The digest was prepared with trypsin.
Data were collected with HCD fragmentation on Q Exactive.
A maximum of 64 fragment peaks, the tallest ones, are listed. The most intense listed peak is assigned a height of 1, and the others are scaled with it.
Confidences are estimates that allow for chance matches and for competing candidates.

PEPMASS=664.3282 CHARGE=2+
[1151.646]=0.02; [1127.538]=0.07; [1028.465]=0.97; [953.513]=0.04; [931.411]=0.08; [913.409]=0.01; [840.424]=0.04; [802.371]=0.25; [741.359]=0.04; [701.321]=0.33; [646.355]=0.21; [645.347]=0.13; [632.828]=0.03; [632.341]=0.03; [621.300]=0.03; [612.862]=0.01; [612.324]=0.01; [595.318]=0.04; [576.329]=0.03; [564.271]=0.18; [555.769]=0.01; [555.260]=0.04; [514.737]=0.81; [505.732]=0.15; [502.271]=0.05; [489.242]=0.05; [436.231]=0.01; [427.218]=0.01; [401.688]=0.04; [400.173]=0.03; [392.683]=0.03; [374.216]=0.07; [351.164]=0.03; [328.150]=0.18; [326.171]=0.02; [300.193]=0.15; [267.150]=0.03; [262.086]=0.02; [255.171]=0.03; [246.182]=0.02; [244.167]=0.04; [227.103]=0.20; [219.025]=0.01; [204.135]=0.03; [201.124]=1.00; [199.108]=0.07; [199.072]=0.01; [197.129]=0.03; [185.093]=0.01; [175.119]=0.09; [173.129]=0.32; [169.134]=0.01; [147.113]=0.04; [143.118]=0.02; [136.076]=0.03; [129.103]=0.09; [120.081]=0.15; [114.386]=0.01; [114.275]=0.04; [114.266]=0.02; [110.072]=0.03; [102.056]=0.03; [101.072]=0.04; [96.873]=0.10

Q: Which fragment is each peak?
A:
175.119  y1
374.216  y3
489.242  y4
701.321  y6
351.164  y6^2
802.371  y7
401.688  y7^2
931.411  y8
1028.465  y9
514.737  y9^2
1127.538  y10
564.271  y10^2
201.124  b2
300.193  b3
392.683  y7-18^2
913.409  y8-18
505.732  y9-18^2
555.260  y10-18^2
173.129  a2
169.134  int(VP-28)
197.129  int(VP)
199.108  int(TP)
227.103  int(PE)
326.171  int(VPE)
328.150  int(PET)
427.218  int(VPET)
101.072  immonium Q
102.056  immonium E

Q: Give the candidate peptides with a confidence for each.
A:
1) TVVPETPDDAQR 0.99